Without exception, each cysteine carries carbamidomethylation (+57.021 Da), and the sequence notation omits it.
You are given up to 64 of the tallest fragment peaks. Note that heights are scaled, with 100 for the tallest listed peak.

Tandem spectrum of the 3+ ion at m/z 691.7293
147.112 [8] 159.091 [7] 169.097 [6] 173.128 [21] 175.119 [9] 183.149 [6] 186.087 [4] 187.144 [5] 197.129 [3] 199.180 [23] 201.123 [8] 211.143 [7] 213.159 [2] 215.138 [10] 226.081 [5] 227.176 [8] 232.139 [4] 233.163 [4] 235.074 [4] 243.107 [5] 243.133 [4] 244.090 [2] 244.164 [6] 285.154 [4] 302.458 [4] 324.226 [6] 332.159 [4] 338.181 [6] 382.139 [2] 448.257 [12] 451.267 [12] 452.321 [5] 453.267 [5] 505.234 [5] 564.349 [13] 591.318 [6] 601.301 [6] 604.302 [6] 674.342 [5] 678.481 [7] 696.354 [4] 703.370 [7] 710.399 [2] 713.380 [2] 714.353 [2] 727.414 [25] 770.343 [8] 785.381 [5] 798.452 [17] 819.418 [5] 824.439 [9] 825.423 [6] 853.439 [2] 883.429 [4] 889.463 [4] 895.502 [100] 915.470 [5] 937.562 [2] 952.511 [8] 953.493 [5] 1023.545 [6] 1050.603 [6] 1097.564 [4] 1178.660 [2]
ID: LIKPLIEENQPAYILYR
Conf.: very high
Modifications: none | Monoisotopic mass: 2072.1670 Da | Mass error: -0.5 ppm | Matched intensity: 62% | Cleavages seen: 11 of 16 | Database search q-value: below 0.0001 | Protein's organism: Nasonia vitripennis | Precursor neutral mass: 2072.166 Da | Order taken from the database: K3-P4, E7-N9
Peak labels: {"internal PA": 169.097, "y1": 175.119, "internal PL-CO": 183.149, "a2": 199.180, "internal PL": 211.143, "internal IE-CO": 215.138, "internal EN-H2O": 226.081, "b2": 227.176, "internal NQ": 243.107, "internal IE": 243.133, "internal EN": 244.090, "internal PLI": 324.226, "internal PAY": 332.159, "y2": 338.181, "y7^2+": 448.257, "y3": 451.267, "b4": 452.321, "internal PLIE": 453.267, "y4": 564.349, "b6": 678.481, "internal PLIEEN": 696.354, "y5-NH3": 710.399, "y5": 727.414, "y6": 798.452, "y7": 895.502, "y8": 1023.545, "b9": 1050.603, "b10": 1178.660}

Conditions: Taxonomy: Nasonia vitripennis. The proteins had been digested by trypsin. Run on Q Exactive HF.